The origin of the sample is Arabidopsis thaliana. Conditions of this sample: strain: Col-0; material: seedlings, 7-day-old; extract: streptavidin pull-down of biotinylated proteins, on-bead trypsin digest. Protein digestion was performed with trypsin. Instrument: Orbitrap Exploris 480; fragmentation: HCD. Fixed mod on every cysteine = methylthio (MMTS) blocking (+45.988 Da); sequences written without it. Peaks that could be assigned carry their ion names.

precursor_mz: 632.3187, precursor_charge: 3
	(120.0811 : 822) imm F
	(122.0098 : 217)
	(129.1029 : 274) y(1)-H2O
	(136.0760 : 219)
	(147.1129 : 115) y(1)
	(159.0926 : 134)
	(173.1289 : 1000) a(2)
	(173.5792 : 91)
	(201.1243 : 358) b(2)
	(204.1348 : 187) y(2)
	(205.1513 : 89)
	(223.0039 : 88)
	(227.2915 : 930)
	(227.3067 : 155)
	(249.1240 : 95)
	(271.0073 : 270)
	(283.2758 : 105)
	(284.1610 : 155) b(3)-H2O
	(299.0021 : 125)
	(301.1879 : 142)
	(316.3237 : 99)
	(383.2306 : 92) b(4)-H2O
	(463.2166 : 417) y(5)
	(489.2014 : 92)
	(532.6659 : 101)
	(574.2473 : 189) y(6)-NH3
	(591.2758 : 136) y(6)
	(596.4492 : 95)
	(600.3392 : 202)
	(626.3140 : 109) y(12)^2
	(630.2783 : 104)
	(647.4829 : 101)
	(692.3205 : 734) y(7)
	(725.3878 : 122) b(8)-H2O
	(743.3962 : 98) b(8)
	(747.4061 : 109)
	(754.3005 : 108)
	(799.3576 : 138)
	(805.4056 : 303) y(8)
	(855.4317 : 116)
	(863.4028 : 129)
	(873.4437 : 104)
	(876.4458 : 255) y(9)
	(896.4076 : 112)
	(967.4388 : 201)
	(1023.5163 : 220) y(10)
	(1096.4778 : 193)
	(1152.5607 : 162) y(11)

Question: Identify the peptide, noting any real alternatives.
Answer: SLTVGDAVEFAITQGSDGK
Estimated confidence: 0.99
Could also be: none

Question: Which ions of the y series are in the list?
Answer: y1, y2, y5, y6, y7, y8, y9, y10, y11 and y12.